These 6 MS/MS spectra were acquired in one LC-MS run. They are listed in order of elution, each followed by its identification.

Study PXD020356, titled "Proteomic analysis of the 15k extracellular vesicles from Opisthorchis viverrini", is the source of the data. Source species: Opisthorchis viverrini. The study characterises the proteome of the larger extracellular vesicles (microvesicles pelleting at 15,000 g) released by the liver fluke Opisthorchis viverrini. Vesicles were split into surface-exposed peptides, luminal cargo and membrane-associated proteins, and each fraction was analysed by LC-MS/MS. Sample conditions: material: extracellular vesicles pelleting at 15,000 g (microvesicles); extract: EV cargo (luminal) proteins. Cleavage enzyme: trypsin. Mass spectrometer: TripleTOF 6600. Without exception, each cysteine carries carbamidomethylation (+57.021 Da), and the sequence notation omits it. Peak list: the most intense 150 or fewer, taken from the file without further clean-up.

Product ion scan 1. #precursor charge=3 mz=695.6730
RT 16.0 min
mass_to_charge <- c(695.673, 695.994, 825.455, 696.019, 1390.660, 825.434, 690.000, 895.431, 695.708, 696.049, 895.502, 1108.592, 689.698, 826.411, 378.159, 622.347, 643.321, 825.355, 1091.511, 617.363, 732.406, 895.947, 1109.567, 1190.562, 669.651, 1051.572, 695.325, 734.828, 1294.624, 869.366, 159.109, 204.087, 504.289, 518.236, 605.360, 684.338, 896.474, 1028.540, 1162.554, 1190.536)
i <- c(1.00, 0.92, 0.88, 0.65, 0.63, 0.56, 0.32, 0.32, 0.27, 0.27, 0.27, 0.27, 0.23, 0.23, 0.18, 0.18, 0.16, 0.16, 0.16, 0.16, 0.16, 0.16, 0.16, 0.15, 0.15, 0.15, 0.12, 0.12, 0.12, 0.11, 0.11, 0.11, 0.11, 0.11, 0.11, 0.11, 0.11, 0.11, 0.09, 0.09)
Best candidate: GTHGEHTASVGGVYDLSNKR (prob. 0.90)
Theoretical neutral mass: 2084.0035 Da
Share of listed intensity explained: 29%
Fragment matches: y4 (504.289) | y5 (617.363) | precursor-17^3+ (690.000) | precursor^3+ (695.673) | y6 (732.406) | b15^2+ (734.828) | y17^2+ (895.431) | y9 (1051.572) | b12 (1091.511) | y10 (1108.592) | b13 (1190.562)

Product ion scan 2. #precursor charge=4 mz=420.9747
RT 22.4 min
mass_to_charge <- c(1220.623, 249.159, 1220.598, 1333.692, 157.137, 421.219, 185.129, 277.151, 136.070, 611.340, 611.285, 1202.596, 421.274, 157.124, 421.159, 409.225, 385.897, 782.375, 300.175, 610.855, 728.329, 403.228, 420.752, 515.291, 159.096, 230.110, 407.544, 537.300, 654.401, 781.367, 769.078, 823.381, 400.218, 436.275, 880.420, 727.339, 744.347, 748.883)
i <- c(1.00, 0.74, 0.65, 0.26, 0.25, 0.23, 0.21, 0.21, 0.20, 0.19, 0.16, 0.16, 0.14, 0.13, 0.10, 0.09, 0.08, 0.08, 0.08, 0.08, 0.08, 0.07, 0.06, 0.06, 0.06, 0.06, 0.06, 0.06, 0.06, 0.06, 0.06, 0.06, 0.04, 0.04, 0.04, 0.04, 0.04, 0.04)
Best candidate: AIYLPDKVEDDKFK (prob. 0.90)
Theoretical neutral mass: 1679.8770 Da
Share of listed intensity explained: 35%
Fragment matches: b2 (185.129) | y2-17 (277.151) | y10^3+ (407.544) | b9^2+ (515.291) | y4 (537.300) | y12^2+ (748.883) | y6 (781.367) | y10-18 (1202.596) | y10 (1220.623) | y11 (1333.692)

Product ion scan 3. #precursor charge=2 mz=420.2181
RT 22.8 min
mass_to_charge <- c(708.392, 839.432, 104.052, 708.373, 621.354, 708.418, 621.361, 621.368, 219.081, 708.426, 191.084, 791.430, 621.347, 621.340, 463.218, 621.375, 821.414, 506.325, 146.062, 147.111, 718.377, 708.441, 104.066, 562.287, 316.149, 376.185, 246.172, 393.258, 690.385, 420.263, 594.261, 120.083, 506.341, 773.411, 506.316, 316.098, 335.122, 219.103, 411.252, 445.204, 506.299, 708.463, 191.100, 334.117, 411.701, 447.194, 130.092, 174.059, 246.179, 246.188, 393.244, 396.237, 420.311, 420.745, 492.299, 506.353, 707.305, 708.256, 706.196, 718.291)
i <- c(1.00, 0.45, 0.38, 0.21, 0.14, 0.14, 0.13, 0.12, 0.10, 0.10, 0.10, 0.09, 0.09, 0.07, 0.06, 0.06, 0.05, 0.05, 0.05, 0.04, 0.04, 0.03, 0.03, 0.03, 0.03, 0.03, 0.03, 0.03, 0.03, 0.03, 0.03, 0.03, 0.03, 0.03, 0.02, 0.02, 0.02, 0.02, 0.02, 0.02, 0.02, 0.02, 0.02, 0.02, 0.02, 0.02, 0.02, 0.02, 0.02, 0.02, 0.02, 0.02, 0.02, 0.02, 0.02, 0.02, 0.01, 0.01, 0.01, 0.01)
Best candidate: MSDIFVK (prob. 0.99)
Theoretical neutral mass: 838.4259 Da
Share of listed intensity explained: 59%
Fragment matches: Imm-M (104.052) | Imm-F (120.083) | y1 (147.111) | a2 (191.084) | b2 (219.081) | y2 (246.179) | b3-18 (316.098) | int. SDI (316.149) | int. DIF (376.185) | y3 (393.244) | precursor-17^2+ (411.701) | b4 (447.194) | int. SDIF (463.218) | y4 (506.341) | b5 (594.261) | y5 (621.361) | y6-18 (690.385) | y6 (708.392) | precursor (839.432)

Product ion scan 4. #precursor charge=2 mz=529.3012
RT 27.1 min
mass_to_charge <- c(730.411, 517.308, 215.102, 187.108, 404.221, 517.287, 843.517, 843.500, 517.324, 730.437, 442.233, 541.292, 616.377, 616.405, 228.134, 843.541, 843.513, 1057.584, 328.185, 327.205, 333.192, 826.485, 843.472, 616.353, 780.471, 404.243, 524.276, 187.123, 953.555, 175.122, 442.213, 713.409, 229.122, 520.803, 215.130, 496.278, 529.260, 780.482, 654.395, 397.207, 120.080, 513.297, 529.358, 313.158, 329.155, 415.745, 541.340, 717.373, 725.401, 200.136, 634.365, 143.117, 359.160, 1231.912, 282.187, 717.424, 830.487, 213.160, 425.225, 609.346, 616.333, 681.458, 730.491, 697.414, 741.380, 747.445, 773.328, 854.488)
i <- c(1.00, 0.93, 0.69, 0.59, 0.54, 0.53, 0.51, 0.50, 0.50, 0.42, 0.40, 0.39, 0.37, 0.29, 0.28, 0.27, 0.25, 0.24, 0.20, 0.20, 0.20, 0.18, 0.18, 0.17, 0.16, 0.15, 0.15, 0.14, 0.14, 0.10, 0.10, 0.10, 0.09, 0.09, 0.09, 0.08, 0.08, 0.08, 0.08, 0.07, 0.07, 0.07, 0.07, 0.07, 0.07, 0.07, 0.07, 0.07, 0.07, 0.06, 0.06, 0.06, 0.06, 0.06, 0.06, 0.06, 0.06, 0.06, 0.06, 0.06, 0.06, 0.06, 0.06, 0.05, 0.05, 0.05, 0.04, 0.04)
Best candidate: DVLNVIAASR (prob. 0.99)
Theoretical neutral mass: 1056.5928 Da
Share of listed intensity explained: 50%
Fragment matches: y1 (175.122) | a2 (187.108) | int. LN-28 (200.136) | int. VL (213.160) | b2 (215.102) | int. LN (228.134) | b3 (328.185) | y3 (333.192) | y4 (404.221) | b4 (442.233) | y5 (517.308) | b5-17 (524.276) | b5 (541.292) | y6 (616.377) | y7 (730.411) | y8-17 (826.485) | y8 (843.500)

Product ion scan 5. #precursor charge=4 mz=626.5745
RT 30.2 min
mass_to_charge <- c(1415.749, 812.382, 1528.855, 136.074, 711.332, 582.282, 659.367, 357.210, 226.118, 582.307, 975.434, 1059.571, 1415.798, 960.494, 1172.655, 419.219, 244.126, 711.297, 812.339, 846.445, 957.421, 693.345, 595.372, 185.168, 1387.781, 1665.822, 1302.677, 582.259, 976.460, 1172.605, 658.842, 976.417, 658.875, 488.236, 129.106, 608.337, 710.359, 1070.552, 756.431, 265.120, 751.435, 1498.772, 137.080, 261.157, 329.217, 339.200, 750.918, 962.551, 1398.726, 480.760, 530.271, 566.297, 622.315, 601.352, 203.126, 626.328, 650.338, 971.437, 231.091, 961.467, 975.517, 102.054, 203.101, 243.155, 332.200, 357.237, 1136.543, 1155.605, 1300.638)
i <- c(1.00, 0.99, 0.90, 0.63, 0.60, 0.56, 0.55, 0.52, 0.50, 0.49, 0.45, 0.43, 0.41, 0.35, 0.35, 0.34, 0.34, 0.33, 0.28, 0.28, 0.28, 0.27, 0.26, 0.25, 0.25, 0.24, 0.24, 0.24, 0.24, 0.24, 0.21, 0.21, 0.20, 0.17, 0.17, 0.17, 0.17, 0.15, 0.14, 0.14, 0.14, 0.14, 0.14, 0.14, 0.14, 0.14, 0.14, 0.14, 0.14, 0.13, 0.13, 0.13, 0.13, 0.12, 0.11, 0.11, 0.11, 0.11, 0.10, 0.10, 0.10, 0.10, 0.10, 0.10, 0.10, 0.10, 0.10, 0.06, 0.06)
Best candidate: DKIPGLVNHNLDVLYTEYSANK (prob. 0.90)
Theoretical neutral mass: 2502.2755 Da
Share of listed intensity explained: 48%
Fragment matches: Imm-E (102.054) | Imm-Y (136.074) | b2-18 (226.118) | b2 (244.126) | y2 (261.157) | a3 (329.217) | b3-18 (339.200) | b3 (357.210) | y4 (419.219) | y5 (582.282) | precursor-17^4+ (622.315) | b12-17^2+ (650.338) | b12^2+ (658.842) | y6 (711.332) | y7 (812.382) | b15^2+ (846.445) | y8-18 (957.421) | y8 (975.434) | b10-18 (1070.552) | b13-17 (1398.726) | b13 (1415.749) | b14 (1528.855)

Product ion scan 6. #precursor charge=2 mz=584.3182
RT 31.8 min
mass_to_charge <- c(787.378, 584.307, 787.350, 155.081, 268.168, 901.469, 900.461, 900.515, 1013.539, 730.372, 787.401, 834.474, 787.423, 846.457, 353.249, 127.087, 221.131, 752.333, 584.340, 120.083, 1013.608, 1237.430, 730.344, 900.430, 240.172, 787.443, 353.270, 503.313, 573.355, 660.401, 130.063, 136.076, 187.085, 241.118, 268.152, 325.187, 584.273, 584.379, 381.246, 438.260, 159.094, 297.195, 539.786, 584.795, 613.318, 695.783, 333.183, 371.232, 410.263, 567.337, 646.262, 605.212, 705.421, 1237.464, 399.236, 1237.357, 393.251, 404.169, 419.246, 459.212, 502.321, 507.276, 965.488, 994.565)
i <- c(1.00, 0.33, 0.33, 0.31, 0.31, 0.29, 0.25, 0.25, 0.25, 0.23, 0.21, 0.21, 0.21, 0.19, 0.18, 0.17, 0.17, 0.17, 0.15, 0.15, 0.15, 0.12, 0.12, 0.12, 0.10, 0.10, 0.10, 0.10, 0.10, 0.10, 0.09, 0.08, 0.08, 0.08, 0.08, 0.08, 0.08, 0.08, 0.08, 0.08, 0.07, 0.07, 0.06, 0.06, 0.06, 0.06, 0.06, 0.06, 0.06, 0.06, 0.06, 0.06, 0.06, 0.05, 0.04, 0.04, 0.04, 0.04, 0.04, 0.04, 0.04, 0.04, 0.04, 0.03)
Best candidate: GPLIGPNWWK (prob. 0.90)
Theoretical neutral mass: 1166.6237 Da
Share of listed intensity explained: 37%
Fragment matches: a2 (127.087) | b2 (155.081) | Imm-W (159.094) | a3 (240.172) | b3 (268.168) | y2 (333.183) | a4 (353.249) | b4 (381.246) | b5 (438.260) | y8^2+ (507.276) | y5 (730.372) | y6 (787.378) | y7 (900.461) | y8 (1013.539)